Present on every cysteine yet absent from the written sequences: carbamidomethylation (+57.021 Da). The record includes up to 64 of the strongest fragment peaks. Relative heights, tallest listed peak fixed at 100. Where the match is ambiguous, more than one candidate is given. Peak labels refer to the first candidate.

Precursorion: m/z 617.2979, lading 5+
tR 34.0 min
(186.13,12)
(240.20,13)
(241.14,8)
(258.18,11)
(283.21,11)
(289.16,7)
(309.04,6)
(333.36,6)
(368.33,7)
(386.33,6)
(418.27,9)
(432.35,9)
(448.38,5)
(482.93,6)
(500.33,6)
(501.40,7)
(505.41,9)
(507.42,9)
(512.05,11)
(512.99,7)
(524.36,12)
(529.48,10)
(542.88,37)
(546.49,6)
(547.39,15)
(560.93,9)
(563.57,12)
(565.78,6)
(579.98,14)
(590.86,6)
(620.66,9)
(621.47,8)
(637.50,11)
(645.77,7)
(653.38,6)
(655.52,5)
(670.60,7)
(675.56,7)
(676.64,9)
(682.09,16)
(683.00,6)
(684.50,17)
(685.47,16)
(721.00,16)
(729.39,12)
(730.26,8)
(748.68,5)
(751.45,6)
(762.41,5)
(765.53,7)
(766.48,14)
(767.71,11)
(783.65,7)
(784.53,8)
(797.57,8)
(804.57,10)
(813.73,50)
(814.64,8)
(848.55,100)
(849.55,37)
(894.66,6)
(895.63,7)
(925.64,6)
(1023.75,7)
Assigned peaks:
333.36	y(3)
432.35	y(4)
547.39	y(5)
684.50	y(6)
797.57	y(7)
925.64	y(8)
563.57	y(10)++
813.73	y(14)++
542.88	y(14)+++
682.09	y(17)+++
848.55	y(21)+++
783.65	b(7)
729.39	b(12)++
240.20	b(2)-NH3
524.36	b(5)-NH3
637.50	b(6)-NH3
766.48	b(7)-NH3
895.63	b(8)-NH3
804.57	y(14)-H2O++ or y(20)-H2O+++
Leading candidate: QKVGQLEEQCQEPCQDTVKIHDVTGR
P(correct): 99%
Chemical formula: C126H208N40O46S2
Calculated mass: 3081.4608 Da
Explained intensity: 48%
Bond coverage: 11 of 25
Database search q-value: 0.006
Stretches of unproven order: Q1-Q5, L6-E7, E8-Q9, C10-E12, P13-D16, T17-V18, T24-R26

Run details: The sample material stems from Ovis aries. The study examines how chronic oral bisphenol S exposure (0 or 50 µg/kg/day) affects the granulosa cell proteome of ewes on restricted or well-fed diets, in a 2x2 design with 4 pooled biological replicates per group. Conditions of this sample: strain: Ile-de-France; material: granulosa cells from preovulatory follicles; fraction: gel band 2. Proteins were cut into peptides with trypsin. Which instrument? LTQ Orbitrap Velos. MS2 resolution: low (0.5 m/z tolerance).